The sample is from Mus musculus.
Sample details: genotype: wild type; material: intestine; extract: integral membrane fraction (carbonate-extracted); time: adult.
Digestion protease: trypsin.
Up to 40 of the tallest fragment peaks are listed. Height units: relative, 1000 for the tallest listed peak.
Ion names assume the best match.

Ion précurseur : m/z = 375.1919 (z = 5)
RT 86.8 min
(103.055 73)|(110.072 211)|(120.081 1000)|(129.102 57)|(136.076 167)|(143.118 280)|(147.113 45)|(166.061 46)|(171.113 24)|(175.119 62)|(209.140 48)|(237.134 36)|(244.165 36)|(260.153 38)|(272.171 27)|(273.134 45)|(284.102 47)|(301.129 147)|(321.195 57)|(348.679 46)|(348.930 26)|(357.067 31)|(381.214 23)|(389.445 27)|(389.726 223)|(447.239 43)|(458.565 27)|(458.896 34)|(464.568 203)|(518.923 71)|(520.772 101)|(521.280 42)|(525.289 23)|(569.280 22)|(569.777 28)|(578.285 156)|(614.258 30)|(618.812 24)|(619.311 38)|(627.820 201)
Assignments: y1 +R 175.119 | y2 +P 272.171 | y5^2 +VNR 321.195 | y6^2 +H 389.726 | y6^3 260.153 | y7^2 +D 447.239 | y8^2 +F 520.772 | y9^2 +D 578.285 | y10^2 +V 627.820 | y11^3 +H 464.568 | y12^3 +Y 518.923 | y4-NH3 525.289 | y6-NH3^2 381.214 | y9-H2O^2 569.280 | y9-NH3^2 569.777 | y10-H2O^2 618.812 | y10-NH3^2 619.311 | internal-GL-CO 143.118 | internal-GL 171.113 | internal-HV-CO 209.140 | internal-HV 237.134 | internal-YH-CO 273.134 | internal-YH 301.129 | Imm-H 110.072 | Imm-F 120.081 | Imm-Y 136.076
Call: FGLYHVDFDHVNRPR 99%
Modifications: none; Precursor error: +0.2 ppm; Explained intensity: 85%; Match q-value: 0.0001; Species: Mus musculus